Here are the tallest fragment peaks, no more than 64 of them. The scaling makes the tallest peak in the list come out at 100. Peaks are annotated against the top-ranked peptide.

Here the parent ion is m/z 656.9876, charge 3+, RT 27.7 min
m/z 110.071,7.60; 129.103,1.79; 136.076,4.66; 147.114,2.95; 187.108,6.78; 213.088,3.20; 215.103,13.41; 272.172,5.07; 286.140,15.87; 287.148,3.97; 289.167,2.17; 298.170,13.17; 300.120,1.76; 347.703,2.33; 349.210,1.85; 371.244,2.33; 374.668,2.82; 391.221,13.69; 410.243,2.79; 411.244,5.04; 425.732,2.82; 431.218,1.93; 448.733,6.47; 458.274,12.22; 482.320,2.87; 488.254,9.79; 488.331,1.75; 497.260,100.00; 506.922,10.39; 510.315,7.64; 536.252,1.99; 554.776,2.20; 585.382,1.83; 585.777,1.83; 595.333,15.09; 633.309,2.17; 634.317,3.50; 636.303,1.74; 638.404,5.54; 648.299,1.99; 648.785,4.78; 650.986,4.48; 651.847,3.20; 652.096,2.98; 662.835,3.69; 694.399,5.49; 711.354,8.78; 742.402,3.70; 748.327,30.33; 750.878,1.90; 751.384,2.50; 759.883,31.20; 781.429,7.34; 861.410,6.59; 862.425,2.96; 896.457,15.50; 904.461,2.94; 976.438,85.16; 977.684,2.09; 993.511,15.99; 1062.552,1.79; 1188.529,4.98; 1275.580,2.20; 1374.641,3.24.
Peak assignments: 110.07 = imm(H); 187.11 = internal SV; 213.09 = internal DP; 272.17 = y(2); 287.15 = b(2)-NH3; 289.17 = y(5)-H2O^2+; 298.17 = y(5)^2+; 300.12 = internal PN(deam)S; 347.70 = y(6)^2+; 371.24 = y(3); 374.67 = b(6)^2+; 391.22 = y(7)^2+; 448.73 = y(8)^2+; 458.27 = y(4); 488.25 = y(9)-H2O^2+; 497.26 = y(9)^2+; 554.78 = y(10)^2+; 595.33 = y(5); 650.99 = prec-H2O^3+; 694.40 = y(6); 748.33 = b(6); 781.43 = y(7); 861.41 = b(7); 896.46 = y(8); 976.44 = b(8); 993.51 = y(9); 1188.53 = b(10)
Best candidate: FRAEEDIDPN(deam)SVHSVPR (almost certain, 99%)
Chemical formula: C84H129N25O30
Calculated mass: 1967.9337 Da
Mass error: +3.7 ppm
Matched intensity: 69%
Bond coverage: 10 of 16
Observed mass: 1967.941 Da
Residues whose order the peaks leave open: F1-D6, P16-R17

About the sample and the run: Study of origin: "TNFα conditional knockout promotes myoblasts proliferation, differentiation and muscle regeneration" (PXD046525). Species of origin: Mus musculus. The sample: material: primary myoblasts; genotype: floxed control (Tnf flox); time: 2 days differentiation; extract: nuclear protein fraction. The protease used was trypsin. The instrument in this experiment was Orbitrap Exploris 480; ions were fragmented by HCD.